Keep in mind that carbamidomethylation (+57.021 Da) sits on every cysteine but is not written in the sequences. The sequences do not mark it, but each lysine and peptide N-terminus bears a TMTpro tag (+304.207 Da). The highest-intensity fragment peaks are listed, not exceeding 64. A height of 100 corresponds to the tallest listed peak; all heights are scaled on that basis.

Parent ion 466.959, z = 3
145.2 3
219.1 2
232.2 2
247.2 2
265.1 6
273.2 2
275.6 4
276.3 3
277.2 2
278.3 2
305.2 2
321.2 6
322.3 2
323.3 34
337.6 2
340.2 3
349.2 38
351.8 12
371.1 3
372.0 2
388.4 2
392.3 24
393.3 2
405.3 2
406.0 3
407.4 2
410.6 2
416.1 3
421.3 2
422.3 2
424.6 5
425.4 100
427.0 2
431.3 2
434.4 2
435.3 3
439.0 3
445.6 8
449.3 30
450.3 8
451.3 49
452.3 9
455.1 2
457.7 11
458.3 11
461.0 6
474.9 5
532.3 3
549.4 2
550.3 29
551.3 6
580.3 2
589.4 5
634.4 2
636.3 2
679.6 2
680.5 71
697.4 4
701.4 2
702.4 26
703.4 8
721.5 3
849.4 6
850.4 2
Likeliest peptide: GLGGIM(+15.99)VK
Confidence: 98%
Modified residues: oxidation on M6
Matched intensity: 52%
Source protein: Metastasis-associated protein MTA2 (MTA2, O94776)
Precursor neutral mass: 1397.855 Da
Order taken from the database: G1-G4
Labelled peaks:
349.2: y3 2+
351.8: b5 2+
406.0: y4 2+
425.4: b6 2+
451.3: y1
452.3: y1 iso1
458.3: b2-NH3
474.9: b7 2+
550.3: y2
551.3: y2 iso1
589.4: b4
697.4: y3
702.4: b5
703.4: b5 iso1
849.4: b6
850.4: b6 iso1

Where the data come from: Source species: Homo sapiens. The sample: strain: HEK293; material: streptavidin pulldown of cell lysate; extract: biotinylated proteins (BASU proximity labelling, streptavidin enrichment); mixed conditions: ZIKV sfRNA-BoxB or control RNA motif, Zika virus or mock infection. Digestion enzyme: trypsin. MS2 spectra: CID, acquired on Q Exactive HF. Fragment tolerance: 0.5 m/z.